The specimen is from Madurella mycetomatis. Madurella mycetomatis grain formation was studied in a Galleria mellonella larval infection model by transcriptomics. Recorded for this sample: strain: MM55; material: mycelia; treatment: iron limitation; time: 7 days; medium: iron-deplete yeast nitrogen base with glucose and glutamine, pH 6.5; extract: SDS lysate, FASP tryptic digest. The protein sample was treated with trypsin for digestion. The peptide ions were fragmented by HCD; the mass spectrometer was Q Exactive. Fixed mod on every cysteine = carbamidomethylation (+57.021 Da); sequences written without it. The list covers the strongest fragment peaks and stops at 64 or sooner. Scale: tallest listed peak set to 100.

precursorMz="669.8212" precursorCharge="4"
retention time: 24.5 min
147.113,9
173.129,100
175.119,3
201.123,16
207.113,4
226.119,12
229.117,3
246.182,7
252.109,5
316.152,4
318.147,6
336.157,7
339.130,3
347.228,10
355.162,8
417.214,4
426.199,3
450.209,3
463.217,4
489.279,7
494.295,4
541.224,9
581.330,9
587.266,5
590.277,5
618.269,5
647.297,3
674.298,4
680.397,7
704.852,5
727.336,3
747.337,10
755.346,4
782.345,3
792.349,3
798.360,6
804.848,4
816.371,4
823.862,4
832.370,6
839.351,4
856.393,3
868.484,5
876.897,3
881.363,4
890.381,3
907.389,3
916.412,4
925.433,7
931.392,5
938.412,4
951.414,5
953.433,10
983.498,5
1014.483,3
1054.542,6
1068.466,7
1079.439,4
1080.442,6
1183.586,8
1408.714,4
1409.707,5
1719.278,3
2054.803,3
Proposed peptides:
  SIDPTHNHASAHPQEADSTVSFTVK, 99%
Modifications: none | Calculated monoisotopic mass: 2675.2576 Da | Precursor error: -0.7 ppm | Share of listed intensity explained: 63% | Backbone bonds with an ion: 13 of 24 | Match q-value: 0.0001 | Species: Madurella mycetomatis | Measured neutral mass: 2675.256 Da | Residues the ladder does not order: S1-I2, P4-H12, P13-Q14, S18-T19
Peak annotations: 147.113: y1 | 173.129: a2 | 201.123: b2 | 226.119: internal-PQ | 229.117: internal-ID | 246.182: y2 | 252.109: internal-HN | 316.152: b3 | 318.147: internal-SFT-H2O | 336.157: internal-SFT | 347.228: y3 | 355.162: internal-PQE | 426.199: internal-PQEA | 450.209: internal-PTHN | 494.295: y4 | 541.224: internal-PQEAD | 581.330: y5 | 587.266: internal-PTHNH | 680.397: y6 | 704.852: y13^2 | 747.337: b14^2 | 868.484: y8 | 983.498: y9 | 1054.542: y10 | 1183.586: y11 | 1408.714: y13 | 1409.707: y13 isotope